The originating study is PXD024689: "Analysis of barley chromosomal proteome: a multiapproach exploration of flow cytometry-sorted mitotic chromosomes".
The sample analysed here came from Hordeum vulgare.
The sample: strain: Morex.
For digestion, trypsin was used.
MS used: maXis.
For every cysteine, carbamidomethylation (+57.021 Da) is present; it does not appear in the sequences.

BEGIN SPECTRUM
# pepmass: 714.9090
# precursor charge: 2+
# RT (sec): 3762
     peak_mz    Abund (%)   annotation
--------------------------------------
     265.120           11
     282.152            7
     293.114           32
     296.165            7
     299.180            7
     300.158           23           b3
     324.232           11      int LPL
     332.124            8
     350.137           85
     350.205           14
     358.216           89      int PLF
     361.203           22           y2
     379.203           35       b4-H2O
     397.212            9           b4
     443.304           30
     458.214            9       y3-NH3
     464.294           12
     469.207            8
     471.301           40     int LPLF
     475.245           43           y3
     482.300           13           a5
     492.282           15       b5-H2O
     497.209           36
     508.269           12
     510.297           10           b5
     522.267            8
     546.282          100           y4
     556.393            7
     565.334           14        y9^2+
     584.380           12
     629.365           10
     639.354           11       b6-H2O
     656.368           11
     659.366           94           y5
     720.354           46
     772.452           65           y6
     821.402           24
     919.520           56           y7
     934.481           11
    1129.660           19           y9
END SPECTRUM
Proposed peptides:
  EGLPLFILANWR: almost certain
Molecular formula: C69H105N17O16 | Monoisotopic mass: 1427.7925 Da | Error: +7.6 ppm | Explained intensity: 63% | Bonds covered: 8 of 11 | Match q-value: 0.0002 | Species: Hordeum vulgare | Precursor neutral mass: 1427.803 Da | Order not fixed by the main ion series: E1-L3, W11-R12